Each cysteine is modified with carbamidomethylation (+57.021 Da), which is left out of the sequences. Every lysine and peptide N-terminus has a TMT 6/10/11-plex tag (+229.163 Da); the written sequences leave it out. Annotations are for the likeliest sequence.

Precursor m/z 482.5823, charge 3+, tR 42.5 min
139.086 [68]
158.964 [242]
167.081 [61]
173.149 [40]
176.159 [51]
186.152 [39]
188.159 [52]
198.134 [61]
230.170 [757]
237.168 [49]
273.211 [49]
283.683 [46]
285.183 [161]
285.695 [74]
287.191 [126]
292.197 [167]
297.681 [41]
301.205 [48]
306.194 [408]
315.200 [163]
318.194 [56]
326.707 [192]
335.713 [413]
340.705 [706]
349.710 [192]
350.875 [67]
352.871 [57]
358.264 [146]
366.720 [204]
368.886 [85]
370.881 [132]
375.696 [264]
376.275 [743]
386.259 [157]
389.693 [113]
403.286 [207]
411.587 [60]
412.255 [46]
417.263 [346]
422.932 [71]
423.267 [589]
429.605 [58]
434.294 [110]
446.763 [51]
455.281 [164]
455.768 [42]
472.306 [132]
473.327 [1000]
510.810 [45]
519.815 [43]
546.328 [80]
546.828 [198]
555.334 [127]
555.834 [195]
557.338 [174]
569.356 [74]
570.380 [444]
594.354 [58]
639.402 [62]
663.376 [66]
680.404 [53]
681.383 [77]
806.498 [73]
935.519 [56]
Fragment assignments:
- 376.275: y1 +K
- 473.327: y2 +P
- 237.168: y2(2+)
- 570.380: y3 +P
- 285.695: y3(2+)
- 287.191: b1 +G
- 386.259: b2 +V
- 639.402: y4-H3PO4
- 455.281: b3-H3PO4
- 306.194: b4-H3PO4(2+)
- 389.693: b5-H3PO4(2+)
- 358.264: a2
- 230.170: tag ion
Candidate: GVS(+79.97)RS(+79.97)PPK
How sure: high
Not ruled out: none close
Formula: C51[13C]8H104N14[15N]2O21P2
Precursor mass error: +0.3 ppm
Share of listed intensity explained: 39%
Bond coverage: 5 of 7
From protein: Smad nuclear-interacting protein 1 (SNIP1, Q8TAD8)
Protein's organism: Homo sapiens
Residues whose order the peaks leave open: S3-S5

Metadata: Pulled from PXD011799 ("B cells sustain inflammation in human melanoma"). The analysed material came from Homo sapiens. Conditions of this sample: material: EBV-immortalized B cells (peripheral blood and tumor-associated); extract: TiO2 phosphopeptide enrichment; fraction: 9. Digested with trypsin. For these measurements the instrument was Orbitrap Fusion Lumos and fragmentation was done by HCD.